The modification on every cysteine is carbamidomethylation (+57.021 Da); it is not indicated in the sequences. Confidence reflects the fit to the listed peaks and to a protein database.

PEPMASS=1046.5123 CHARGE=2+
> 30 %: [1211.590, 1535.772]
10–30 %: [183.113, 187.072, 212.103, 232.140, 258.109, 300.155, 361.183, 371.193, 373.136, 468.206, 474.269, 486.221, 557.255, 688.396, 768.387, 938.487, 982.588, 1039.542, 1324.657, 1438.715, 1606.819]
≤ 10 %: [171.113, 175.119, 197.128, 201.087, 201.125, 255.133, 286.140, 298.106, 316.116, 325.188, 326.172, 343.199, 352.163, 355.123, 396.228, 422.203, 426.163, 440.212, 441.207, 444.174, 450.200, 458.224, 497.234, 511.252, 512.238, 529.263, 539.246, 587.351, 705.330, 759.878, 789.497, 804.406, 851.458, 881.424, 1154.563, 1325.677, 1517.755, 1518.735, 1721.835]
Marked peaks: y1 (175.119) | y2 (232.140) | y3 (361.183) | y4 (474.269) | y5 (587.351) | y6 (688.396) | y7 (851.458) | y8 (938.487) | y9 (1039.542) | y10 (1154.563) | y11 (1211.590) | y12 (1324.657) | y13 (1438.715) | y14 (1535.772) | y14^2 (768.387) | y15 (1606.819) | y16 (1721.835) | b2 (171.113) | b3 (300.155) | b4 (371.193) | b5 (486.221) | b6 (557.255) | b9 (881.424) | y14-H2O (1517.755) | y14-NH3 (1518.735) | y14-NH3^2 (759.878) | b5-H2O (468.206) | b6-H2O (539.246) | a4 (343.199) | a5 (458.224) | a6 (529.263) | internal-GE (187.072) | internal-EA (201.087) | internal-PN (212.103) | internal-GEA (258.109) | internal-LGD (286.140) | internal-EAD (316.116) | internal-PNL (325.188) | internal-GEAD (373.136) | internal-PNLGD (497.234)
Likeliest peptide: LGEADAPNLGDTSYTLLEGR 99%
Modifications: none
Mass error: -0.9 ppm
Intensity explained: 85%
Bond coverage: 18 of 19
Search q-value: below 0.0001
Protein: Polyketide/non-ribosomal peptide synthetase (MXAN_2798, Q1D8K8)
Residues: 477-496
Protein's organism: Myxococcus xanthus
Order not shown by the fragments: L1-G2

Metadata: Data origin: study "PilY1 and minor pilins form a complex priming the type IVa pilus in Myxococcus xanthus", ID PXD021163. The sample was taken from Myxococcus xanthus DK 1622. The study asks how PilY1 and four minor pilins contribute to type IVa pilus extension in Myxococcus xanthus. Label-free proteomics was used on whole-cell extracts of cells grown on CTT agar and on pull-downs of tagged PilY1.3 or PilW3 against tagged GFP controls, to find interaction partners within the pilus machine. The sample: strain: DK1622 derivative. The proteins had been digested by trypsin. These spectra were measured on Q Exactive.